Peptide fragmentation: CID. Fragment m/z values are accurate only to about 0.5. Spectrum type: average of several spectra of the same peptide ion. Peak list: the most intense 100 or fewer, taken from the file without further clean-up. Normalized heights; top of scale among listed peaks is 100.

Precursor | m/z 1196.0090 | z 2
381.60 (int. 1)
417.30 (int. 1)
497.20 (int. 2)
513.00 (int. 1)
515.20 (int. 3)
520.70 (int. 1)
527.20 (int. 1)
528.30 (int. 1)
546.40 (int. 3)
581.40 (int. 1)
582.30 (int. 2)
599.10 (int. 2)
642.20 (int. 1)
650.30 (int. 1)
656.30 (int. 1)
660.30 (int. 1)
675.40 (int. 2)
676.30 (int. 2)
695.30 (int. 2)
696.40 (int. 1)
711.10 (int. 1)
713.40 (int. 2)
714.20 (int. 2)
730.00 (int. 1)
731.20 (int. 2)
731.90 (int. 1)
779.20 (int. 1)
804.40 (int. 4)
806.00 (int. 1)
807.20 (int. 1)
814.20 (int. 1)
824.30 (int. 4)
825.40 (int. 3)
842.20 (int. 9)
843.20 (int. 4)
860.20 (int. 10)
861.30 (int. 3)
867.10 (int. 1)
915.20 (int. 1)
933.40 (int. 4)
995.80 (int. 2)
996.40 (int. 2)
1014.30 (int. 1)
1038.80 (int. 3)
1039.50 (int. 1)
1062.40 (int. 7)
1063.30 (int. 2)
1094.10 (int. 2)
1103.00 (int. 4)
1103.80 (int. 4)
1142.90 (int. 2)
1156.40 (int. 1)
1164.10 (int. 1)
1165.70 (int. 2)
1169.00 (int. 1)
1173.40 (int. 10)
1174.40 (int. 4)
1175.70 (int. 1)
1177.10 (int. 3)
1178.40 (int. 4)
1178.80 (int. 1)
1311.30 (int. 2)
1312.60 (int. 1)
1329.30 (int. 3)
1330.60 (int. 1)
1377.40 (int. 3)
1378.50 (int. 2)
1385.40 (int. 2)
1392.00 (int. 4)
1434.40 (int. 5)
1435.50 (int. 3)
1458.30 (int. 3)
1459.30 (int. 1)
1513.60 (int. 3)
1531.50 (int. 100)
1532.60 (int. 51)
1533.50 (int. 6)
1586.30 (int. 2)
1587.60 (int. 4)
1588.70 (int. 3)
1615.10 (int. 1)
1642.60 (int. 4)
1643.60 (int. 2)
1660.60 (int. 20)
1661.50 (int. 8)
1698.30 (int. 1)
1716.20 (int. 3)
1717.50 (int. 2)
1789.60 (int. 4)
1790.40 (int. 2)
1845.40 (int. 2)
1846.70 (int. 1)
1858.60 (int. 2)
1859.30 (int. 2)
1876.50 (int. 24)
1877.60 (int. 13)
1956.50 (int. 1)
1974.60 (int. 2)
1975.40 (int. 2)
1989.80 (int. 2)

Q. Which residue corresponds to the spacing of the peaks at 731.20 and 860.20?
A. The spacing of 129.00 matches glutamate (E), whose residue mass is 129.04.

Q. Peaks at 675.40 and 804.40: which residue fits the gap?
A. Measured gap 129.00 versus residue mass 129.04: a match to glutamate (E).

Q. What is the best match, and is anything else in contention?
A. ADQSISEEPGWEEEEEELER [99%]

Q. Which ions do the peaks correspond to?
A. b5-H2O at 497.20, b5 at 515.20, y4 at 546.40, y5 at 675.40, b7-H2O at 713.40, b7 at 731.20, y6 at 804.40, b8-H2O at 842.20, b8 at 860.20, b8 isotope at 861.30, y7 at 933.40, b10-H2O at 996.40, y17²⁺ at 1038.80, y8 at 1062.40, y8 isotope at 1063.30, y18²⁺ at 1103.00, y9-H2O at 1173.40, b12 at 1329.30, y10 at 1377.40, y10 isotope at 1378.50, y11 at 1434.40, y11 isotope at 1435.50, b13 at 1458.30, b13 isotope at 1459.30, y12-H2O at 1513.60, y12 at 1531.50, y12 isotope at 1532.60, b14 at 1587.60, b14 isotope at 1588.70, y13-H2O at 1642.60, y13 at 1660.60, y13 isotope at 1661.50, y14 at 1789.60, y14 isotope at 1790.40, y15 at 1876.50, y15 isotope at 1877.60, b17 at 1974.60, b17 isotope at 1975.40

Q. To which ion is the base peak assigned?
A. The ion observed at m/z 1531.50 is y12. It represents the last 12 residues (PGWEEEEEELER), charge 1+.

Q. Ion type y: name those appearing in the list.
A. y4, y5, y6, y7, y8, y10, y11, y12, y13, y14, y15, y17 and y18.

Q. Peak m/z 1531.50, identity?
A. m/z 1531.50 represents y12, namely the last 12 residues (PGWEEEEEELER), charge 1+.